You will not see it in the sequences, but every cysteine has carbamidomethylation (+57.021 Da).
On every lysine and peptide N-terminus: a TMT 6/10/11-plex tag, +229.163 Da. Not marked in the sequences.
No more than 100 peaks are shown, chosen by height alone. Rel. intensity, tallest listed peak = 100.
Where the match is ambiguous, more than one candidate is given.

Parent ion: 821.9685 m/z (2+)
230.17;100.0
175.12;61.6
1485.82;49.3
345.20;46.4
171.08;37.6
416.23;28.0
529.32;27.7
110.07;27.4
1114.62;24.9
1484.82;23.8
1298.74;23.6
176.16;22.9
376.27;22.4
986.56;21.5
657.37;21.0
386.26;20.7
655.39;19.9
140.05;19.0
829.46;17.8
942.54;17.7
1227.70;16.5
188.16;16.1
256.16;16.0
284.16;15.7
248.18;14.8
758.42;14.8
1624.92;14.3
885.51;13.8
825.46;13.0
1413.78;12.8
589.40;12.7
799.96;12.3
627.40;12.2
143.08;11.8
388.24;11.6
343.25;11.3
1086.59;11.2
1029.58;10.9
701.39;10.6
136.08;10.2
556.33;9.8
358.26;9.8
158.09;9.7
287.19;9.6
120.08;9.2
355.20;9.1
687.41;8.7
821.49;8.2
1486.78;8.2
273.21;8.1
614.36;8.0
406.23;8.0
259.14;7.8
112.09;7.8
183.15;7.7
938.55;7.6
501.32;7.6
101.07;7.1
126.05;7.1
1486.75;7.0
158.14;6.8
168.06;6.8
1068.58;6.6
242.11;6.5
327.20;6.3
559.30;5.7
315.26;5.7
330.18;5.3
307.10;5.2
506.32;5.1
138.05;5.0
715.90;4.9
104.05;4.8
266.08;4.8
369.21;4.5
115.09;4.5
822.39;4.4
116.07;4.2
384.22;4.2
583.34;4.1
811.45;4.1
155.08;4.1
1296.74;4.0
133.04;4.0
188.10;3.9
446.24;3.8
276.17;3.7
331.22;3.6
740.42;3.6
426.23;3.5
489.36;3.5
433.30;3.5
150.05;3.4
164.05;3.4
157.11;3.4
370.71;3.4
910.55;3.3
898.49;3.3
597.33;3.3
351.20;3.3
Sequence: DALQTALSGPLATR
Reliability: very high, 99%
Molecular formula: C68[13C]4H124N19[15N]O23; Precursor error: -1.7 ppm; Backbone bonds with an ion: 12 of 13; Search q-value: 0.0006
Marked peaks: 175.12 y1 +R, 276.17 y2 +T, 614.36 y6, 701.39 y7 +S, 351.20 y7++, 885.51 y9 +AL, 986.56 y10 +T, 1114.62 y11 +Q, 1227.70 y12 +L, 1298.74 y13 +A, 345.20 b1 +D, 416.23 b2 +A, 529.32 b3 +L, 657.37 b4 +Q, 758.42 b5 +T, 829.46 b6 +A, 942.54 b7 +L, 1029.58 b8 +S, 1086.59 b9 +G, 1296.74 b11 +PL, 157.11 y1-H2O, 158.09 y1-NH3, 259.14 y2-NH3, 330.18 y3-NH3, 597.33 y6-NH3, 811.45 b6-H2O, 1068.58 b9-H2O, 388.24 a2, 501.32 a3, 242.11 internal SGP, 355.20 internal LSGP, 101.07 Imm-Q, 112.09 Imm-R-NH3, 230.17 tag ion

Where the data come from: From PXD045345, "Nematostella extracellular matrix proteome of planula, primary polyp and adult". Organism(s): Nematostella vectensis. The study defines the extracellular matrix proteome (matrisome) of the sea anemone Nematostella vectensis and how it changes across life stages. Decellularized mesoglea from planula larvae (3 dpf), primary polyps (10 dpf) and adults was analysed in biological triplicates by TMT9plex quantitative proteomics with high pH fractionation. The proteins were cleaved with trypsin. The spectra were recorded on Q Exactive.